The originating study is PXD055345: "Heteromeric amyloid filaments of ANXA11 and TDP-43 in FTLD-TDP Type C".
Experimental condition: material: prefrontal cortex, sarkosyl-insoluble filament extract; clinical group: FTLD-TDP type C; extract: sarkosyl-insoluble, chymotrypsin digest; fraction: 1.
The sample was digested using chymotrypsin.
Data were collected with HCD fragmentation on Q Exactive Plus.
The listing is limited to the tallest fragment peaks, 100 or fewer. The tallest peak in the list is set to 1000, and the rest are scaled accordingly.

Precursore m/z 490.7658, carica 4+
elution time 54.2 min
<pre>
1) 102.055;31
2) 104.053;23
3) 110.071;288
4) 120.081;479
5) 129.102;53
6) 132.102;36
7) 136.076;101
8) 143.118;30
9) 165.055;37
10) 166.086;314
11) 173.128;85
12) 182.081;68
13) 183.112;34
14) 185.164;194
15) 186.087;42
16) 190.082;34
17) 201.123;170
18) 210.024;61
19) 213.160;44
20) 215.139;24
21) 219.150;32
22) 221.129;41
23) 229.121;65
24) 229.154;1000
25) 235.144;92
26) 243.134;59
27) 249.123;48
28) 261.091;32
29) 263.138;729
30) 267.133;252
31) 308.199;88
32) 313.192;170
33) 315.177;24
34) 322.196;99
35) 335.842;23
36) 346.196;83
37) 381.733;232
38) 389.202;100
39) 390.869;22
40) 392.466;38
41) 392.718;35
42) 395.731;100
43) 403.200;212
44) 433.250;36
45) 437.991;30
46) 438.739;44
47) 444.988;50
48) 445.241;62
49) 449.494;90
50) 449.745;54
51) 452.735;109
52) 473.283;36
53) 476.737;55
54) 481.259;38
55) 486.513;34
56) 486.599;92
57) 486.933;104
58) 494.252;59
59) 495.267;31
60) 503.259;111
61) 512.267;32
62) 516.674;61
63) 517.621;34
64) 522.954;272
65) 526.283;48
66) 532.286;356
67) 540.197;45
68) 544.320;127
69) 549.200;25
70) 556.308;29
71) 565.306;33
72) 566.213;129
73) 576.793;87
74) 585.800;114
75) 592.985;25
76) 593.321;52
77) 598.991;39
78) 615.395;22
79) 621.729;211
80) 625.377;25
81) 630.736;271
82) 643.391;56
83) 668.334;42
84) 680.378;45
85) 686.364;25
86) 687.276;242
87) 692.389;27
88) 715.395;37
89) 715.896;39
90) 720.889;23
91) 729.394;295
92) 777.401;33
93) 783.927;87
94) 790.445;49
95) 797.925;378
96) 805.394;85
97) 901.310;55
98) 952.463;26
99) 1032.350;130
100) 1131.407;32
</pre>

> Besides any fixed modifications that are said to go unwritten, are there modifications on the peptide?
No, nothing to report.

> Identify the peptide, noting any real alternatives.
1) ASRTKVFPGERVEHVTF | confident, 99%

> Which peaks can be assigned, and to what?
102.055 imm(E) | 110.071 imm(H) | 120.081 imm(F) | 166.086 y1 | 249.123 y2-H2O | 267.133 y2 | 313.192 b6-H2O++ | 315.177 b3 | 322.196 b6++ | 390.869 y10+++ | 395.731 b7++ | 473.283 int. SRTK | 486.513 parent-NH3++++ | 486.599 b13+++ | 486.933 b13+++ 13C | 503.259 y4 | 532.286 b14+++ | 544.320 b5 | 565.306 b15+++ | 576.793 y10-H2O++ | 585.800 y10++ | 598.991 b16+++ | 615.395 a6 | 625.377 b6-H2O | 643.391 b6 | 668.334 int. PGERVE | 720.889 b13-NH3++ | 729.394 b13++ | 797.925 b14++

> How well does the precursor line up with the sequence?
Computed m/z 490.7654, giving +0.7 ppm error.